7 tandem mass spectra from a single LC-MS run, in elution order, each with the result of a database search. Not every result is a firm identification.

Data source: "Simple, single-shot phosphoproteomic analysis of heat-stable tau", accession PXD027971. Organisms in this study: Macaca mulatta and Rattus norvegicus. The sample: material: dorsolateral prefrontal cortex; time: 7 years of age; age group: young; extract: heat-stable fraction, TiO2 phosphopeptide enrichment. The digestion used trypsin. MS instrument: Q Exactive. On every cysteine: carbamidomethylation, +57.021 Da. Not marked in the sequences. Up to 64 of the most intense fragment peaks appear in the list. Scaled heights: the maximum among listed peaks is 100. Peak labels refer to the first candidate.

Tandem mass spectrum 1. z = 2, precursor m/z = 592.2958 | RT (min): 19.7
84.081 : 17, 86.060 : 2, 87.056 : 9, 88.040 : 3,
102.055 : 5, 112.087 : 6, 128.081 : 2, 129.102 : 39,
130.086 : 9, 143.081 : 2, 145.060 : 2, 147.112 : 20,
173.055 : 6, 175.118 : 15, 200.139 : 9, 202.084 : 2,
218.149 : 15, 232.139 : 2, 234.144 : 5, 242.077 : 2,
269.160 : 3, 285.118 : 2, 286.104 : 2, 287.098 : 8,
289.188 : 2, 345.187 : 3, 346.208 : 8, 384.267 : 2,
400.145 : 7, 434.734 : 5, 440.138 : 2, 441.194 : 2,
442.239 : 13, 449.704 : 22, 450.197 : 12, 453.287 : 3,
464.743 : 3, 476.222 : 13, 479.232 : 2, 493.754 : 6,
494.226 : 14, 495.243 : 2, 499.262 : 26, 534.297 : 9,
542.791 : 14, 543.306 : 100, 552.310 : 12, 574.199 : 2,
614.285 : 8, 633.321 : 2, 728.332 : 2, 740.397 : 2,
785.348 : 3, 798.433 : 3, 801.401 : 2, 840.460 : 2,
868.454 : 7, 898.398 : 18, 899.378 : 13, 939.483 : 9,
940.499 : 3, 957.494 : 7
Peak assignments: 84.081 K-17 immonium, 102.055 E immonium, 112.087 R-17 immonium, 129.102 y1-18, 130.086 y1-17, 147.112 y1, 200.139 y2-18, 218.149 y2, 289.188 y3, 346.208 y4, 384.267 b3, 434.734 b9-98^2+, 441.194 y9-18^2+, 450.197 y9^2+, 453.287 b4-98, 543.306 prec-98^2+, 633.321 y7, 740.397 b7-98, 801.401 y9-98, 868.454 b9-98, 899.378 y9, 939.483 b10-98
Candidate: RKVS(ph)SAEGAAK, probability 0.90
PTMs: phosphorylation on S4; Elemental formula: C45H83N16O19P; Error: +1.1 ppm; Intensity explained: 53%

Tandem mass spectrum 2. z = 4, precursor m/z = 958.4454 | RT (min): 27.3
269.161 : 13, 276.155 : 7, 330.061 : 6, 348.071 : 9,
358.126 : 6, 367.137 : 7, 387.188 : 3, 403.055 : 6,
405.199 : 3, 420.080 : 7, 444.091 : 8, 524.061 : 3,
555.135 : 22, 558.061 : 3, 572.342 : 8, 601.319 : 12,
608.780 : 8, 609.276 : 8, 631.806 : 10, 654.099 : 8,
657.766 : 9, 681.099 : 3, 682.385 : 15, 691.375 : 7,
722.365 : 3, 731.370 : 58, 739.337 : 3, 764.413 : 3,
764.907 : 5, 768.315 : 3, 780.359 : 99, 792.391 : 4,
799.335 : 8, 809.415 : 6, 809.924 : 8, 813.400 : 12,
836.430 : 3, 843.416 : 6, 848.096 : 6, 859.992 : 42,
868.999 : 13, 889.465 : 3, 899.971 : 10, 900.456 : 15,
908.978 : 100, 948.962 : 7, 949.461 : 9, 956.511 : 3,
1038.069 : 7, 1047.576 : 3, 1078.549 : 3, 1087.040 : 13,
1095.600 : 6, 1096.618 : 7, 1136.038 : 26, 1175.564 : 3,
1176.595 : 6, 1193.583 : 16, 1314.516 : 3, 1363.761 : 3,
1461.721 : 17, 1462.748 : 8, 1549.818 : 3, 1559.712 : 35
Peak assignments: none made
Candidate: no confident match

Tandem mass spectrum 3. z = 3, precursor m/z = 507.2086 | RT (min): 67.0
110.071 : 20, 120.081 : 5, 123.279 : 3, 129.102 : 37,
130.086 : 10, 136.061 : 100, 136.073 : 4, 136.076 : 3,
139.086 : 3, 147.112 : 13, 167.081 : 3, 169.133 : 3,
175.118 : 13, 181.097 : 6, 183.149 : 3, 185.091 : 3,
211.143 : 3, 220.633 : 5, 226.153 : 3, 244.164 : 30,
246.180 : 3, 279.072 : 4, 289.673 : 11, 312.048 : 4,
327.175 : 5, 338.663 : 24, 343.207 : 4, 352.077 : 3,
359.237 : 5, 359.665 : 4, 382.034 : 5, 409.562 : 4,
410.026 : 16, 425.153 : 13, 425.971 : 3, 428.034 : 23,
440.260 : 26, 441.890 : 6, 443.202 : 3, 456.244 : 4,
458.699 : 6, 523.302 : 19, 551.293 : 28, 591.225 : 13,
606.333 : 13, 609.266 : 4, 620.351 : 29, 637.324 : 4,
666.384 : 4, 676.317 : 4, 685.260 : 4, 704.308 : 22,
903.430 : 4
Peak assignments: none made
Candidate: unidentified

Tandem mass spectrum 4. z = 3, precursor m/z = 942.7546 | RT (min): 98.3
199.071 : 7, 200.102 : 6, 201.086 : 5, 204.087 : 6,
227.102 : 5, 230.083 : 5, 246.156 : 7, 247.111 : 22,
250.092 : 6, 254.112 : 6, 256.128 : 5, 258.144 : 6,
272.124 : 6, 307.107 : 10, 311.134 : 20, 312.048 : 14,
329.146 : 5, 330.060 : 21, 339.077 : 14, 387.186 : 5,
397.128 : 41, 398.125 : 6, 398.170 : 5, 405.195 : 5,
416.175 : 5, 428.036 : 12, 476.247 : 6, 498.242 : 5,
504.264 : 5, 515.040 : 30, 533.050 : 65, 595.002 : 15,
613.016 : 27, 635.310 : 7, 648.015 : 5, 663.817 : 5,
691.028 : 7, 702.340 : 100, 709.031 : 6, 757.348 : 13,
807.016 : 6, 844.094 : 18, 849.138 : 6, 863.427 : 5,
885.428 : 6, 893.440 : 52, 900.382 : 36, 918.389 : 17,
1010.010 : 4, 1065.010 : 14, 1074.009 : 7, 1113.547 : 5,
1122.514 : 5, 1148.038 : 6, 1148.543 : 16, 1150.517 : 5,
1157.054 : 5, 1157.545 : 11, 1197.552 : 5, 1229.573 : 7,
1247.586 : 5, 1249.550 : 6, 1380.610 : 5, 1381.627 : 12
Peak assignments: none made
Candidate: none found

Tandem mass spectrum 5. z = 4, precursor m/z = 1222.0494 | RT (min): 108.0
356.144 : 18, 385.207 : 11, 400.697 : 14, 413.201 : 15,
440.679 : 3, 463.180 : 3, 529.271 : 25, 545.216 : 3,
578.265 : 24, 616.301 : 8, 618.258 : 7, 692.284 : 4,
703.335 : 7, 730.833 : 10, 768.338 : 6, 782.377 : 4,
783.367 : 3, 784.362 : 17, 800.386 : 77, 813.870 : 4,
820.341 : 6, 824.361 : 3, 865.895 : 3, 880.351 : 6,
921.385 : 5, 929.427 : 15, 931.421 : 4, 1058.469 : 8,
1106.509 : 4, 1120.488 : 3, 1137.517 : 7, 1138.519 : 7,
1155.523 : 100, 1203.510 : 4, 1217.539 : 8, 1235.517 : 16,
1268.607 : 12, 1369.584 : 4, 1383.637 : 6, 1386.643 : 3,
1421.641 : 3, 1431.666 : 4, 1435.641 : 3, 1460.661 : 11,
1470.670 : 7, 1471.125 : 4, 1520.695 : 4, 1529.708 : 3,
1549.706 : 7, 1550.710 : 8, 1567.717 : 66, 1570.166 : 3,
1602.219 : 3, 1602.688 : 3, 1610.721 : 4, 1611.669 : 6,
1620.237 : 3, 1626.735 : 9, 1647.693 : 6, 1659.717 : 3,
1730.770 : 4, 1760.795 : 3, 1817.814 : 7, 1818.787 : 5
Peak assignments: none made
Candidate: unknown

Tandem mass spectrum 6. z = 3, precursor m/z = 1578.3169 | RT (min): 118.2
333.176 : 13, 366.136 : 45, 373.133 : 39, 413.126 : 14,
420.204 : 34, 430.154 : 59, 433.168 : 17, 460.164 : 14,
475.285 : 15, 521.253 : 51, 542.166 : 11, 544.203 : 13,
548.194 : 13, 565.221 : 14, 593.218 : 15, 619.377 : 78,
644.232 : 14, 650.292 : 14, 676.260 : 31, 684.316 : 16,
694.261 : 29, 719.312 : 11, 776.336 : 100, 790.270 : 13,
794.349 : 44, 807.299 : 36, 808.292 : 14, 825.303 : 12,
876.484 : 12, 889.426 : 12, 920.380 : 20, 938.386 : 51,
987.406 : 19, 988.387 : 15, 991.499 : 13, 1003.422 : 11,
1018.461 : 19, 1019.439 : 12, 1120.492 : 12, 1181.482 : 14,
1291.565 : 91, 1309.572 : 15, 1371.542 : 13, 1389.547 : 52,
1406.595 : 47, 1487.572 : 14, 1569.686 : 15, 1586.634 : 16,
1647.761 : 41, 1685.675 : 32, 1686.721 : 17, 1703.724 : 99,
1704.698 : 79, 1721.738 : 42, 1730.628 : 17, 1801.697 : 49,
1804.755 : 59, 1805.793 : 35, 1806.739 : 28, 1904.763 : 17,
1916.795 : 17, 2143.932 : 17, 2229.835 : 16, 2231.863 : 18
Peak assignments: none made
Candidate: no confident match

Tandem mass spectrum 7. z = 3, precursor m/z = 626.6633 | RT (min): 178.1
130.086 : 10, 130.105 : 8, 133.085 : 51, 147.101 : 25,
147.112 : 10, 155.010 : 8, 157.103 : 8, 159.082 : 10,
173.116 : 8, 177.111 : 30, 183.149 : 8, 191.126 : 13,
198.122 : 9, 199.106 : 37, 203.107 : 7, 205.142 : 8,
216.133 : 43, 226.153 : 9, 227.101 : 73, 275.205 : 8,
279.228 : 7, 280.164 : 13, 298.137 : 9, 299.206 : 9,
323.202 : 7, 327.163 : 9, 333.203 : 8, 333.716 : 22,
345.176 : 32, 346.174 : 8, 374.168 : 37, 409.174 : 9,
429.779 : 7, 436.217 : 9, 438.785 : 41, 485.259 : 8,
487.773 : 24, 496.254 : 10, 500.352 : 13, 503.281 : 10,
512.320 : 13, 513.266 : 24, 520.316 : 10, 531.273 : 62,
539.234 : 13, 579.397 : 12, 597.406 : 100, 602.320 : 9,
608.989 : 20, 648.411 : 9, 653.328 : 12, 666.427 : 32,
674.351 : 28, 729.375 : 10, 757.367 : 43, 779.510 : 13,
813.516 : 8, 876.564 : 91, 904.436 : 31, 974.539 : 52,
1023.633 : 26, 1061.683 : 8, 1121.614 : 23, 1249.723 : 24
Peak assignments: none made
Candidate: no reliable match